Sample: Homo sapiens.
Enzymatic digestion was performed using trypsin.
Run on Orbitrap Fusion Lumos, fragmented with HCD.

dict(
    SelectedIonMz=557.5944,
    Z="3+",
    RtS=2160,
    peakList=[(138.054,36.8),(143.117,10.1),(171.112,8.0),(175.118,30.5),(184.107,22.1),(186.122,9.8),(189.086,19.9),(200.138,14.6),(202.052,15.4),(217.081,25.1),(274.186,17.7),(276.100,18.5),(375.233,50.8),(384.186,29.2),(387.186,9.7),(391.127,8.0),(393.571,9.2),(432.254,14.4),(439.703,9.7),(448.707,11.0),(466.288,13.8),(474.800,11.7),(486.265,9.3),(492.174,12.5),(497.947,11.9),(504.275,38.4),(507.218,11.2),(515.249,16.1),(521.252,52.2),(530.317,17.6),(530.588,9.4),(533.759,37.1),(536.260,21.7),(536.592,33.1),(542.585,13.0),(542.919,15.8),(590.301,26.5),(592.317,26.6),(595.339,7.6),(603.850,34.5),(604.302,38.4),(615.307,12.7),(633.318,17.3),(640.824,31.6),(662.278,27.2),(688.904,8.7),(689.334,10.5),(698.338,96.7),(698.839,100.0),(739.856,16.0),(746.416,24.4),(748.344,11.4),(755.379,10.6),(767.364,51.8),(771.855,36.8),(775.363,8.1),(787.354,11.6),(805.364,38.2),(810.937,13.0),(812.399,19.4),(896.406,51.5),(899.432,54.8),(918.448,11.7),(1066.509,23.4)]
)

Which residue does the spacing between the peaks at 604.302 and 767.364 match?
A residue mass of 163.063, that of tyrosine (Y), matches the observed gap of 163.062.

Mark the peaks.
175.118: y1
276.100: b2
384.186: y6(2+)
387.186: internal DTLG
391.127: b3
432.254: y3
439.703: y7-H2O(2+)
448.707: y7(2+)
492.174: b4
533.759: y9(2+)
536.260: precursor-CH4SO(3+)
536.592: precursor-CH4SO(3+) M+1
590.301: y10(2+)
604.302: y5
640.824: y11(2+)
662.278: b6
689.334: y12-H2O(2+)
698.338: y12(2+)
698.839: y12(2+) M+1
739.856: y13-CH4SO(2+)
767.364: y6
771.855: y13(2+)
775.363: b7
896.406: y7
1066.509: y9

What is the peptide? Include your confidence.
1. (cam)-AM(ox)DTLGIEYGDKER, probability 0.85

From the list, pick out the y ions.
y1, y3, y5, y6, y7, y9, y10, y11, y12 and y13.